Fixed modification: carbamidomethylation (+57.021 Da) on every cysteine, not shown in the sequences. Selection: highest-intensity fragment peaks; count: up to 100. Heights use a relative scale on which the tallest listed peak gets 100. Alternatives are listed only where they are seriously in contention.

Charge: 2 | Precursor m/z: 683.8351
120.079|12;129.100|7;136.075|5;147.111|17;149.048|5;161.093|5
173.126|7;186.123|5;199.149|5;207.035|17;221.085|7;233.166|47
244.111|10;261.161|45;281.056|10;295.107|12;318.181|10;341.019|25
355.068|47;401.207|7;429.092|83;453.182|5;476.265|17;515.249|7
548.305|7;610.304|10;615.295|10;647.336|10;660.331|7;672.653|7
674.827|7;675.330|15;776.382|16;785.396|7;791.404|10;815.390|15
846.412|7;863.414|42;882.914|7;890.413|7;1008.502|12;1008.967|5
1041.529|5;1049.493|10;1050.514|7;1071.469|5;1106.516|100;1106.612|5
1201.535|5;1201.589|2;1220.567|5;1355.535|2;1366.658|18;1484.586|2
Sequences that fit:
- FLGWSENSAEVK, 99%
Theoretical neutral mass: 1365.6565 Da; Intensity explained: 45%; Observed mass: 1365.656 Da
Explained peaks:
1106.52,y_10
233.17,a_2
261.16,b_2
863.41,y_8
147.11,y_1
776.38,y_7
675.33,prec-NH3++
120.08,imm. F
244.11,internal GW
318.18,b_3
610.30,y_11++
647.34,y_6
1049.49,y_9
674.83,prec-H2O++
1220.57,b_11
1201.59,y_11-H2O

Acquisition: Recorded for this sample: organism: Schwanniomyces etchellsii; strain: CECT 11406; material: yeast cells. The proteins underwent trypsin digestion. Which instrument? TripleTOF 6600+.